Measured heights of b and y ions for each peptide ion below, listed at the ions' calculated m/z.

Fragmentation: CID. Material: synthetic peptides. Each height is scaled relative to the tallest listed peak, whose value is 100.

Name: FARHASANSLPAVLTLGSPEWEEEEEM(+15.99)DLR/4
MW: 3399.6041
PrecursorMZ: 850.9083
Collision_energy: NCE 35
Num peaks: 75
288.203 9 y2
340.158 2 y5++
371.193 2 b7++
375.214 2 b3
403.230 11 y3
404.679 3 y6++
428.215 7 b8++
441.570 3 b13+++
469.200 3 y7++
471.731 9 b9++
479.265 2 b14+++
512.273 10 b4
528.273 19 b10++
533.721 4 y8++
550.265 18 y4
569.649 8 b17+++
576.799 6 b11++
583.310 5 b5
598.660 13 b18+++
612.318 15 b12++
631.011 3 b19+++
661.852 63 b13++
670.342 4 b6
674.025 4 b20+++
679.308 25 y5
691.282 15 y10++
718.394 63 b14++
736.052 15 b21+++
741.379 7 b7
755.804 4 y11++
768.918 23 b15++
779.066 17 b22+++
804.330 79 y12++
808.351 40 y6
822.080 16 b23+++
825.460 100 b16++
855.422 3 b8
865.094 10 b24+++
876.357 43 y14++
897.487 67 b18++
908.108 13 b25+++
932.899 27 y15++
937.393 24 y7
942.454 5 b9
946.013 7 b19++
951.123 13 b26+++
983.423 26 y16++
1000.134 21 b27+++
1009.473 10 y27+++
1010.534 57 b20++
1038.477 12 b28+++
1039.965 12 y17++
1055.538 25 b10
1061.507 9 y28+++
1066.436 29 y8
1076.171 60 b29+++
1089.499 5 y18++
1103.574 22 b21++
1152.591 4 b11
1168.095 16 b22++
1173.544 24 y20++
1195.478 12 y9
1223.628 4 b12
1230.086 3 y21++
1232.616 7 b23++
1273.602 2 y22++
1297.138 7 b24++
1322.696 3 b13
1330.623 1 y23++
1361.659 4 b25++
1381.558 7 y10
1409.658 4 y25++
1435.781 3 b14
1607.653 6 y12
1751.707 2 y14

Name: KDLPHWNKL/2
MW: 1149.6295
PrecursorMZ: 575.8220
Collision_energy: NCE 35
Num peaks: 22
227.637 10 b4++
244.129 17 b2
260.197 10 y2
280.663 2 y4++
349.193 5 y5++
357.213 38 b3
374.240 12 y3
389.206 3 b6++
397.719 7 y6++
446.227 5 b7++
454.266 13 b4
510.275 100 b8++
511.775 25 y8++
560.319 30 y4
591.325 20 b5
697.378 13 y5
777.404 25 b6
794.431 52 y6
891.447 20 b7
907.515 30 y7
1019.542 2 b8
1022.542 23 y8

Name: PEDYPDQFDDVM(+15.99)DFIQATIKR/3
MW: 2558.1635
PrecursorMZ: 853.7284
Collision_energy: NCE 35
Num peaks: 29
342.130 11 b3
416.298 1 y3
488.801 2 y8++
505.193 13 b4
517.346 3 y4
588.383 4 y5
602.246 1 b5
619.832 2 y10++
669.366 5 y11++
716.441 9 y6
717.273 8 b6
726.879 6 y12++
784.393 4 y13++
829.525 5 y7
845.331 3 b7
976.594 4 y8
979.470 6 y16++
992.400 3 b8
1027.996 100 y17++
1091.621 3 y9
1107.427 2 b9
1109.528 17 y18++
1167.041 36 y19++
1222.453 7 b10
1231.563 7 y20++
1238.656 2 y10
1321.522 1 b11
1337.725 1 y11
1583.584 2 b13